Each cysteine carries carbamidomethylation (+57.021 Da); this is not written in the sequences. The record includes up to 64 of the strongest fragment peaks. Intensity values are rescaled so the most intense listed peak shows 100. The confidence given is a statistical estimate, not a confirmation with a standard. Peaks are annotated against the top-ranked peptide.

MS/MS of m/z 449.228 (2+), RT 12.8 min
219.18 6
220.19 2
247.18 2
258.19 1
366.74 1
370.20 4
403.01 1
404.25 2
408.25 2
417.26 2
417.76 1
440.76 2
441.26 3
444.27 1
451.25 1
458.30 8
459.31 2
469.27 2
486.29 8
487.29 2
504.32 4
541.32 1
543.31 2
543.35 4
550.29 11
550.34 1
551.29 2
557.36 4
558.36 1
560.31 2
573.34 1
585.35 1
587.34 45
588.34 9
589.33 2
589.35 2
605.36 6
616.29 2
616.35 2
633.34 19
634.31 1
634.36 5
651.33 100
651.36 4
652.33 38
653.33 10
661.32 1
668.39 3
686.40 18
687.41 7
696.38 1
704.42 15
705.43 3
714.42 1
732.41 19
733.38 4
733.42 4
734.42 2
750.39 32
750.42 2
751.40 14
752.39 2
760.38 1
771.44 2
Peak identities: a2 (219.18), b4-18 (486.29), b4 (504.32), y4 (550.29), a5 (605.36), b5-17 (616.35), b5 (633.34), y5 (651.33), a6 (704.42), b6 (732.41), y6 (750.39)
Top hit: FVTREVM[Oxidation]
Match probability: 99%
Molecular formula: C39H64N10O12S
Theoretical neutral mass: 896.4426 Da
Intensity explained: 48%
Bond coverage: 6 of 6
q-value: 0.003
Species: Homo sapiens
Neutral mass: 896.441 Da
Specificity: one end was not made by the enzyme

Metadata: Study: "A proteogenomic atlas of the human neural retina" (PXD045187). The sample originates from Homo sapiens. Retina homogenised, reduced/alkylated, in-solution digestion with trypsin, chymotrypsin or LysC+AspN; Evosep One C18 (30 samples/day), timsTOF Pro 2, positive mode dda-PASEF. The sample: material: neural retina; clinical group: healthy (no visual impairment). Digestion: chymotrypsin. Analysis was carried out on timsTOF Pro 2. Fragment tolerance: 0.5 m/z.